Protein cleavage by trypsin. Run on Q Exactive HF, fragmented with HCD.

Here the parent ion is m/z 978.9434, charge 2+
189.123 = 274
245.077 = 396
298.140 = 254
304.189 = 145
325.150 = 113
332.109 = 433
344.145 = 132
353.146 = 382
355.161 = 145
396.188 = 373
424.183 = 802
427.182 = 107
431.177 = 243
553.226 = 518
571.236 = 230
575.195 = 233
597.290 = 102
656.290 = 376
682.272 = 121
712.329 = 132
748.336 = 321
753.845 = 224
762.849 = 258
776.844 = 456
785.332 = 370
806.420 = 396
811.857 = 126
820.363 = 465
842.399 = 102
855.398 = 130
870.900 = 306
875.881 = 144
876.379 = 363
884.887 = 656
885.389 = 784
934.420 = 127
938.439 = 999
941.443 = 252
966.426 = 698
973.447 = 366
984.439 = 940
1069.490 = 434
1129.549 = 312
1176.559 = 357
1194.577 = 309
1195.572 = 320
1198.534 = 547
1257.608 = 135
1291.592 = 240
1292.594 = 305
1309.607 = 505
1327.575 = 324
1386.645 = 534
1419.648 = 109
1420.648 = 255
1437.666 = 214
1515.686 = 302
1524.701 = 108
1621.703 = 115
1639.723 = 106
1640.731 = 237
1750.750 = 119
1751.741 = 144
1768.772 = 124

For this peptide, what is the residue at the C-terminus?
Alanine, i.e. A.

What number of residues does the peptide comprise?
A total of 18 residues.

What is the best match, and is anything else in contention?
1) ESGPAEEQRPLDQSDEVA (prob. 99%)

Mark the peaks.
189.123 -> y2 | 973.447 -> y9 | 1129.549 -> y10 | 1257.608 -> y11 | 1386.645 -> y12 | 1515.686 -> y13 | 842.399 -> y15++ | 870.900 -> y16++ | 571.236 -> b6 | 984.439 -> b9 | 1194.577 -> b11 | 1309.607 -> b12 | 1437.666 -> b13 | 1524.701 -> b14 | 762.849 -> b14++ | 1639.723 -> b15 | 820.363 -> b15++ | 1768.772 -> b16 | 884.887 -> b16++ | 934.420 -> b17++ | 353.146 -> b4-H2O | 424.183 -> b5-H2O | 553.226 -> b6-H2O | 682.272 -> b7-H2O | 966.426 -> b9-H2O | 1176.559 -> b11-H2O | 1291.592 -> b12-H2O | 1419.648 -> b13-H2O | 1420.648 -> b13-NH3 | 753.845 -> b14-H2O++ | 1621.703 -> b15-H2O | 811.857 -> b15-NH3++ | 1750.750 -> b16-H2O | 1751.741 -> b16-NH3 | 875.881 -> b16-H2O++ | 245.077 -> internal DE | 298.140 -> internal PAE | 332.109 -> internal SDE | 344.145 -> internal DEV | 355.161 -> internal GPAE | 427.182 -> internal PAEE | 431.177 -> internal SDEV | 656.290 -> internal PLDQSD | 885.389 -> b16++ isotope | 1195.572 -> b11 isotope | 1292.594 -> b12-H2O isotope

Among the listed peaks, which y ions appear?
y2, y9, y10, y11, y12, y13, y15 and y16.

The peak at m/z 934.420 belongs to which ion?
The ion b17++ gives the peak at m/z 934.420; it corresponds to the first 17 residues (ESGPAEEQRPLDQSDEV), charge 2+.

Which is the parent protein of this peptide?
Sll1665 protein (sll1665, P72805), residues 112 to 129.

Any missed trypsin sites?
There are none.